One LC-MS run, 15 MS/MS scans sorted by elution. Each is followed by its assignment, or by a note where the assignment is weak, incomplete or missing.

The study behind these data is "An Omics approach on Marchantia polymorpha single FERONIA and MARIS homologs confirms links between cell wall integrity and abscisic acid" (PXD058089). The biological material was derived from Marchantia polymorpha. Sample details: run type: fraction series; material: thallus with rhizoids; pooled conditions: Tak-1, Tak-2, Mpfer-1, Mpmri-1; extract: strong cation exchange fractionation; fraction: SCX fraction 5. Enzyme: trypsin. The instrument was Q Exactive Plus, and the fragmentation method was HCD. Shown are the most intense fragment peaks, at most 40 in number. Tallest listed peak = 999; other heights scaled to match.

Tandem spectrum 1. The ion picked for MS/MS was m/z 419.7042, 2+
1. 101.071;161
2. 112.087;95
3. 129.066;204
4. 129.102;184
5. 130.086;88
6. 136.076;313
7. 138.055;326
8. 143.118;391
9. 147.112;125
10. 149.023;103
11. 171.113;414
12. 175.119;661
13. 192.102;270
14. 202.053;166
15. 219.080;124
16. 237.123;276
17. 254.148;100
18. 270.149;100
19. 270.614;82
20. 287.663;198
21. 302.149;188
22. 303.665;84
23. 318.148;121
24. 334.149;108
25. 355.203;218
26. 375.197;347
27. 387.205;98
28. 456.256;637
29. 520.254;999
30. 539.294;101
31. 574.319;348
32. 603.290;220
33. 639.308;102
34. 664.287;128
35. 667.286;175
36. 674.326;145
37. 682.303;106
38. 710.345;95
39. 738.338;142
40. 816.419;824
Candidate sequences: {"GAASGFSNK": "60%"}
Identified fragments:
| m/z | ion |
|---|---|
| 147.112 | y1 |
| 639.308 | y6 |
| 710.345 | y7 |
| 129.066 | b2 |
| 129.102 | y1-H2O |
| 130.086 | y1-NH3 |
| 101.071 | a2 |

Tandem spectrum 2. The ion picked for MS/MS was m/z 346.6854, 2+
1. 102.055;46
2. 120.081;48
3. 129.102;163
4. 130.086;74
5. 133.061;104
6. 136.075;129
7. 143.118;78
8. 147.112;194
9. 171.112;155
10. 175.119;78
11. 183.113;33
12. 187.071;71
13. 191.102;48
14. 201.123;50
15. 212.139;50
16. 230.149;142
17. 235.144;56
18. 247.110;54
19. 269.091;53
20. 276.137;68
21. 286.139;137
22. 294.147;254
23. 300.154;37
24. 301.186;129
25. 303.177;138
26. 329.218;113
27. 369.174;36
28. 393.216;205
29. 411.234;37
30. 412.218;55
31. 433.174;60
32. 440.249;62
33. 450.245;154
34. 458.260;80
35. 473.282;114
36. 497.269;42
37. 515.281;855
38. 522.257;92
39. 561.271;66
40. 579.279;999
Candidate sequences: unknown

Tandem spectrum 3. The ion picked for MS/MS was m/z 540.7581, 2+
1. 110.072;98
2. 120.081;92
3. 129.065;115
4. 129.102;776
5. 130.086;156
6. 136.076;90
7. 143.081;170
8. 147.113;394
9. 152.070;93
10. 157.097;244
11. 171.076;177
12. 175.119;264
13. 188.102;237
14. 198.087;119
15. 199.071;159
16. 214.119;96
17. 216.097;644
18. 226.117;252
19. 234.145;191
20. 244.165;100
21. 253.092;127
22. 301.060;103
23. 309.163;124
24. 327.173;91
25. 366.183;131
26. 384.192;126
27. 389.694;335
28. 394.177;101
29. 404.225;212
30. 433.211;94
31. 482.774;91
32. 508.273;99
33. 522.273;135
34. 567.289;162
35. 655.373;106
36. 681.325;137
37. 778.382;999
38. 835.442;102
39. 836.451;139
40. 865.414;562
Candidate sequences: {"NTSPNYSAAR": "98%"}
Explained intensity: 50%
Identified fragments:
| m/z | ion |
|---|---|
| 175.119 | y1 |
| 404.225 | y4 |
| 567.289 | y5 |
| 681.325 | y6 |
| 778.382 | y7 |
| 389.694 | y7^2 |
| 865.414 | y8 |
| 433.211 | y8^2 |
| 216.097 | b2 |
| 198.087 | b2-H2O |
| 199.071 | b2-NH3 |
| 188.102 | a2 |
| 143.081 | int. AA |
| 136.076 | immonium Y |

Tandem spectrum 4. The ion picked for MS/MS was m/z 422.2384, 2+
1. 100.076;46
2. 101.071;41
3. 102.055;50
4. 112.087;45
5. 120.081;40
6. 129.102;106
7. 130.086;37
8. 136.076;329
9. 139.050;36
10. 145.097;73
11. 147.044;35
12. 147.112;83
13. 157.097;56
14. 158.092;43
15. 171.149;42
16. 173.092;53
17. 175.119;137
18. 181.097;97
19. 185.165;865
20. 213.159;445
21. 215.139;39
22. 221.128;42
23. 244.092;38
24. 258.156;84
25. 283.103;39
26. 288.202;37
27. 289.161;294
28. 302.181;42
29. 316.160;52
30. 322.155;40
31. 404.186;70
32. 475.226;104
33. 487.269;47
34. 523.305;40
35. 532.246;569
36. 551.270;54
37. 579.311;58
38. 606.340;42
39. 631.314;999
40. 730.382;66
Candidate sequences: {"LVVGADGGR": "99%"}
Explained intensity: 72%
Identified fragments:
| m/z | ion |
|---|---|
| 175.119 | y1 |
| 289.161 | y3 |
| 404.186 | y4 |
| 475.226 | y5 |
| 532.246 | y6 |
| 631.314 | y7 |
| 316.160 | y7^2 |
| 730.382 | y8 |
| 213.159 | b2 |
| 158.092 | y1-NH3 |
| 185.165 | a2 |
| 129.102 | int. VG-CO |
| 157.097 | int. VG |
| 244.092 | int. GAD |
| 112.087 | immonium R-NH3 |

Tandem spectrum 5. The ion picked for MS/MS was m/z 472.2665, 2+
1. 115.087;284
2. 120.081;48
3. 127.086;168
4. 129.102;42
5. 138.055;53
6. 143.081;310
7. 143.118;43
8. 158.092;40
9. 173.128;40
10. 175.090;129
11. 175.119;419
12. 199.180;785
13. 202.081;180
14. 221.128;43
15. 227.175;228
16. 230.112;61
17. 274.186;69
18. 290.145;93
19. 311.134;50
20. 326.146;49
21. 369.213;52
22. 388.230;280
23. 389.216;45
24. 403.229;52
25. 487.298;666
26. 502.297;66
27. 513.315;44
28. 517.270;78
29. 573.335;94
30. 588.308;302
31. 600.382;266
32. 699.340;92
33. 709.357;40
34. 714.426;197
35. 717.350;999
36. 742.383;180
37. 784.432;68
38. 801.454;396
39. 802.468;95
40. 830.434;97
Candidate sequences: {"AASNIVNVR": "90%"}
Explained intensity: 45%
Identified fragments:
| m/z | ion |
|---|---|
| 175.119 | y1 |
| 274.186 | y2 |
| 388.230 | y3 |
| 487.298 | y4 |
| 600.382 | y5 |
| 714.426 | y6 |
| 801.454 | y7 |
| 143.081 | b2 |
| 230.112 | b3 |
| 158.092 | y1-NH3 |
| 784.432 | y7-NH3 |
| 326.146 | b4-H2O |
| 115.087 | a2 |
| 202.081 | int. SN |

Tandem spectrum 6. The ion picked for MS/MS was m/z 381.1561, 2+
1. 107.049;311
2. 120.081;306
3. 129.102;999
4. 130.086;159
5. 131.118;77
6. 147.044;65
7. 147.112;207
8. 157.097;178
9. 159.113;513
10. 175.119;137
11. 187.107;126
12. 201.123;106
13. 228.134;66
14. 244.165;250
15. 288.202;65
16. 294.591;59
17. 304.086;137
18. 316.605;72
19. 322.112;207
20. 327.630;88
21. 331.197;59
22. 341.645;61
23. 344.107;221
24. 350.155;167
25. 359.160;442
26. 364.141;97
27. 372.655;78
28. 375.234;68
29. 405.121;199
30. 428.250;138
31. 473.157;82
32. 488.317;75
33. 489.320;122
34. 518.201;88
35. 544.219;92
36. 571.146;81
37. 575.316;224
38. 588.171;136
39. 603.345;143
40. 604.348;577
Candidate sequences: not identified

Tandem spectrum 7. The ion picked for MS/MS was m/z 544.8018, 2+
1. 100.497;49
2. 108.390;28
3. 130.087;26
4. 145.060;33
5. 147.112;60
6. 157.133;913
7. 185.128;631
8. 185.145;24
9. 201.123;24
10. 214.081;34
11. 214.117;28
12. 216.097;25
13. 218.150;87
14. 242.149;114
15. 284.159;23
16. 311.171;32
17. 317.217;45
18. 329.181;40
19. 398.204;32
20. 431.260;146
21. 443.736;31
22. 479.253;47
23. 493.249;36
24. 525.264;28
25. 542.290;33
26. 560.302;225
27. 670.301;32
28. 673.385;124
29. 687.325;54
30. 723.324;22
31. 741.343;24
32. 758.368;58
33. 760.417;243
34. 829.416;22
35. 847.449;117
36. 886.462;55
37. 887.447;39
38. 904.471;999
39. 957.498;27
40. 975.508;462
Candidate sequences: {"LAGGGSVGTELK": "90%"}
Explained intensity: 71%
Identified fragments:
| m/z | ion |
|---|---|
| 147.112 | y1 |
| 847.449 | y9 |
| 904.471 | y10 |
| 975.508 | y11 |
| 185.128 | b2 |
| 242.149 | b3 |
| 542.290 | b7 |
| 130.087 | y1-NH3 |
| 886.462 | y10-H2O |
| 887.447 | y10-NH3 |
| 443.736 | y10-H2O^2 |
| 957.498 | y11-H2O |
| 479.253 | y11-H2O^2 |
| 157.133 | a2 |
| 145.060 | int. GS |

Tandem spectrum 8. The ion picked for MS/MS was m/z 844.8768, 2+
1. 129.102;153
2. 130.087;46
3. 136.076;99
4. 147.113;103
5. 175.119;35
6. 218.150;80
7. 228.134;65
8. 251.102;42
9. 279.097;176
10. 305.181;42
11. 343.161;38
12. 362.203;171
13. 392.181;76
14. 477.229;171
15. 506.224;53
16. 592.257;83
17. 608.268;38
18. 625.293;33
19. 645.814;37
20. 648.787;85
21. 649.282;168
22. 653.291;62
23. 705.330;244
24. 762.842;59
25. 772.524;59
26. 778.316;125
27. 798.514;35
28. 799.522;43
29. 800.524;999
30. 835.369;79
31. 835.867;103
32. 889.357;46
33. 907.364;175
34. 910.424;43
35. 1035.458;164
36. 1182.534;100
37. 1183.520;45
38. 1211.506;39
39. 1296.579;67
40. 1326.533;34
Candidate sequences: no peptide assigned

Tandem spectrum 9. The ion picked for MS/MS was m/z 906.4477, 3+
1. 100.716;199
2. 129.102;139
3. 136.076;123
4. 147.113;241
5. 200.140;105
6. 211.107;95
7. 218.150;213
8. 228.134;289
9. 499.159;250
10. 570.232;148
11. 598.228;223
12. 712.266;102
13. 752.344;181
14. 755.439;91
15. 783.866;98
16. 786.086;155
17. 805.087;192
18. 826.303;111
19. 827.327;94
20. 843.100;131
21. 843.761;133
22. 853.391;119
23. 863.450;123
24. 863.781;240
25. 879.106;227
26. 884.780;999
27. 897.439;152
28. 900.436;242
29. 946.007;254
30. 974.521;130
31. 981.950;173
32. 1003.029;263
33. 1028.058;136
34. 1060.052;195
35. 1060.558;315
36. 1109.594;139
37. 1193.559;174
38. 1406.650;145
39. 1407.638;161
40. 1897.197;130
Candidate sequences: unassigned

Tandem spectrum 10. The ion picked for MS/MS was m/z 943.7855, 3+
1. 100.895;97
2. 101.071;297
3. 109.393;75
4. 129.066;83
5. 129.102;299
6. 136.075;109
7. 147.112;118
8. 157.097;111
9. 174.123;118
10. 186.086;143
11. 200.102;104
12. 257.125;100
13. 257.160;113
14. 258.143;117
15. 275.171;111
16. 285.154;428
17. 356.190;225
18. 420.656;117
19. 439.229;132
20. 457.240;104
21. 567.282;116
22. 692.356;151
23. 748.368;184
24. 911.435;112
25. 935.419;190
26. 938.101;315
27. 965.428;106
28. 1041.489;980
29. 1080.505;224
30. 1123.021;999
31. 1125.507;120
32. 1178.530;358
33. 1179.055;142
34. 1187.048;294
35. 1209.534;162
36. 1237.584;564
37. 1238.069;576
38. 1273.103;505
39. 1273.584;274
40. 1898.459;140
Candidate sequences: {"VGQATQYGADTLESAKETTADSASTAQK": "90%"}
Explained intensity: 78%
Identified fragments:
| m/z | ion |
|---|---|
| 147.112 | y1 |
| 275.171 | y2 |
| 692.356 | y7 |
| 1080.505 | y11 |
| 1041.489 | y21^2 |
| 1123.021 | y22^2 |
| 1187.048 | y23^2 |
| 1237.584 | y24^2 |
| 1273.103 | y25^2 |
| 157.097 | b2 |
| 285.154 | b3 |
| 356.190 | b4 |
| 457.240 | b5 |
| 748.368 | b7 |
| 258.143 | y2-NH3 |
| 911.435 | y18-NH3^2 |
| 1178.530 | y23-NH3^2 |
| 439.229 | b5-H2O |
| 567.282 | b6-H2O |
| 129.102 | a2 |
| 257.160 | a3 |
| 938.101 | prec-NH3^3 |
| 129.066 | int. GA |
| 186.086 | int. GQ |
| 200.102 | int. QA |
| 257.125 | int. GQA |
| 101.071 | immonium Q |
| 136.075 | immonium Y |

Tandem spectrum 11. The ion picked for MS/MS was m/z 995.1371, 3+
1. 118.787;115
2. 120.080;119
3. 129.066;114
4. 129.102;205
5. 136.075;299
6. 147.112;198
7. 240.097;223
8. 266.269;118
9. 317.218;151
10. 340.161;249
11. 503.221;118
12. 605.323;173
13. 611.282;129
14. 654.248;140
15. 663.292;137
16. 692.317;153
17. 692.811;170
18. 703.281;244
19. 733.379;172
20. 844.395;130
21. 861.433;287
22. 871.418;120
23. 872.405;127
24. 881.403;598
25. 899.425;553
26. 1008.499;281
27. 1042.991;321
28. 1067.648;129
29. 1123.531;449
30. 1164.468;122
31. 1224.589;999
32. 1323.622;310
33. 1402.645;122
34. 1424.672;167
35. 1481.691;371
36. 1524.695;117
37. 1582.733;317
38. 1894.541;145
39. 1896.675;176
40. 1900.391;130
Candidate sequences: {"EQNGNEKVPQNYTGTVTDFQQNSSGIK": "90%"}
Explained intensity: 66%
Identified fragments:
| m/z | ion |
|---|---|
| 147.112 | y1 |
| 317.218 | y3 |
| 605.323 | y6 |
| 733.379 | y7 |
| 861.433 | y8 |
| 1008.499 | y9 |
| 1123.531 | y10 |
| 1224.589 | y11 |
| 1042.991 | y19^2 |
| 899.425 | b8 |
| 129.102 | y1-H2O |
| 240.097 | b2-H2O |
| 654.248 | b6-H2O |
| 881.403 | b8-H2O |
| 611.282 | b11-NH3^2 |
| 692.317 | b12-H2O^2 |
| 692.811 | b12-NH3^2 |
| 871.418 | b16-H2O^2 |
| 340.161 | int. PQN |
| 503.221 | int. PQNY |
| 120.080 | immonium F |
| 136.075 | immonium Y |

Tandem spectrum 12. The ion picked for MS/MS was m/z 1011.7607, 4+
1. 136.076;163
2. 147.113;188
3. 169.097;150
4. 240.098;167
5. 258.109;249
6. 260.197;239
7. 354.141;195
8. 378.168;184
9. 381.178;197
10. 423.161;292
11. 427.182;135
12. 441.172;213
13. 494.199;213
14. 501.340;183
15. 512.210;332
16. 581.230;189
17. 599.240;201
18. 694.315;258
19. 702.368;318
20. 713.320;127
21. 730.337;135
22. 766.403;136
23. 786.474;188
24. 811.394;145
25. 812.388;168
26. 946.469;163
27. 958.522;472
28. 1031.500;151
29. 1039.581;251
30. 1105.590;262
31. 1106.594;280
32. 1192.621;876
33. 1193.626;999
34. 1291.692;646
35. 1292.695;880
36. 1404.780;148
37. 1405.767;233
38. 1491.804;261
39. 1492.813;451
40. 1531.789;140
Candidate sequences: no peptide assigned
A peptide near this m/z would explain some peaks: EQNSASIVSFGDGEVGAILK, charge 2, m/z 1011.02; its peaks: y1 147.113, b2 258.109, y2 260.197, y5 501.340, b7 730.337, y8 786.474, y10 958.522, y11 1105.590, y12 1192.621, y13 1291.692, y14 1404.780, y15 1491.804

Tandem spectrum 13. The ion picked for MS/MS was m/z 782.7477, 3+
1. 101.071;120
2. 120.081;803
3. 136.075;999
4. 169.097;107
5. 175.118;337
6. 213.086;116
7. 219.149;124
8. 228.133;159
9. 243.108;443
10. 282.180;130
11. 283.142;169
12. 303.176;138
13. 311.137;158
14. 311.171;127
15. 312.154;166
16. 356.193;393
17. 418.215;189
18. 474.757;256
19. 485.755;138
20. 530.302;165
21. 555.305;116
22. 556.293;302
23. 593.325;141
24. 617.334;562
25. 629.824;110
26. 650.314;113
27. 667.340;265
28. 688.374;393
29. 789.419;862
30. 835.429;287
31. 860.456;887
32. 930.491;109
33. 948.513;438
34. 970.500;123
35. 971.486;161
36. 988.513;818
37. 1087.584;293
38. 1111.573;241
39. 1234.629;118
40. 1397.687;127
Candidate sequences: unidentified

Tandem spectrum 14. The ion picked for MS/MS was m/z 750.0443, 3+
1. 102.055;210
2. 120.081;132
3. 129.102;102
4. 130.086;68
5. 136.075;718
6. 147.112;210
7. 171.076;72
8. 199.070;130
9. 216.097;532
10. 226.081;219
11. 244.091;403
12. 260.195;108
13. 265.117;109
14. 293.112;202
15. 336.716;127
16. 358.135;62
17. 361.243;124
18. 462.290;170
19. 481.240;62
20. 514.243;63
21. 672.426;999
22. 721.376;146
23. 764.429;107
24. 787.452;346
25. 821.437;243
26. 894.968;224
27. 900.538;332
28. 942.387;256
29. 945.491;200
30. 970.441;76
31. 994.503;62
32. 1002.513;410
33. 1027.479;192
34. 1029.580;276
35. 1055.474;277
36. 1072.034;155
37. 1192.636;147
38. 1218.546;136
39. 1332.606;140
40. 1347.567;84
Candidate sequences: no reliable match

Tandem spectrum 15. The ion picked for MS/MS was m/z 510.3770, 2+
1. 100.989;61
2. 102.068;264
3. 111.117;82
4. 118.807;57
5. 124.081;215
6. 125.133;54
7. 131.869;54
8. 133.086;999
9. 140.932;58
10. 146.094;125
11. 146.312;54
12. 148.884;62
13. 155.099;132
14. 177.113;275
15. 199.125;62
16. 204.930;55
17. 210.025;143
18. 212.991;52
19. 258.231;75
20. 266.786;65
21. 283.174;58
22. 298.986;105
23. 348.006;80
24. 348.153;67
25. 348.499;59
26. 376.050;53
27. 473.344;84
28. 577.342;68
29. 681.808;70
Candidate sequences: no peptide assigned